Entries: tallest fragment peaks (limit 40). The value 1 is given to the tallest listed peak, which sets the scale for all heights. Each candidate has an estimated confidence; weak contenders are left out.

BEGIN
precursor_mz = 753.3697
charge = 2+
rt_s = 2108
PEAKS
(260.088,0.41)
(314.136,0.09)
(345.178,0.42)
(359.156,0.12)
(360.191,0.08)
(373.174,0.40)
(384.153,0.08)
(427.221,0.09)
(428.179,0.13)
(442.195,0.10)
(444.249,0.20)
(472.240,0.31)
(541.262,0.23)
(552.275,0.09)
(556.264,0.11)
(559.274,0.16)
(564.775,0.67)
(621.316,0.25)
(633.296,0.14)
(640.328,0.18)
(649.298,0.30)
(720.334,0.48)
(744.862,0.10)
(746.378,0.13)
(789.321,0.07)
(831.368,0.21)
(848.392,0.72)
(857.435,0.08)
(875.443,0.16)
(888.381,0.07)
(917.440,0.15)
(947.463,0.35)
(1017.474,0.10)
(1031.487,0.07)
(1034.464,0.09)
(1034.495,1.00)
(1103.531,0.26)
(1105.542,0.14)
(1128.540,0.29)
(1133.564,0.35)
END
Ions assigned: y5 (649.298) | y6 (720.334) | y7 (848.392) | y8 (947.463) | y9 (1034.495) | y10 (1133.564) | b3 (260.088) | b4 (373.174) | b5 (472.240) | b6 (559.274) | b9 (857.435) | b10 (1017.474) | y7-NH3 (831.368) | b6-H2O (541.262) | b7-H2O (640.328) | a4 (345.178) | a5 (444.249) | p-NH3²⁺ (744.862)
Hits:
1) SGDIVSVQAC(cam)QDVK: near certain
Molecular formula: C61H104N18O24S
Calculated monoisotopic mass: 1504.7192 Da
Matched intensity: 64%
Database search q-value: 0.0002
Measured neutral mass: 1504.725 Da

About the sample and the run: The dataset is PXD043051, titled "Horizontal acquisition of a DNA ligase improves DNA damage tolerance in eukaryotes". The sample under study is from Adineta vaga. The sample: material: whole animal soluble protein extract. Enzyme: trypsin. These spectra were measured on timsTOF Pro.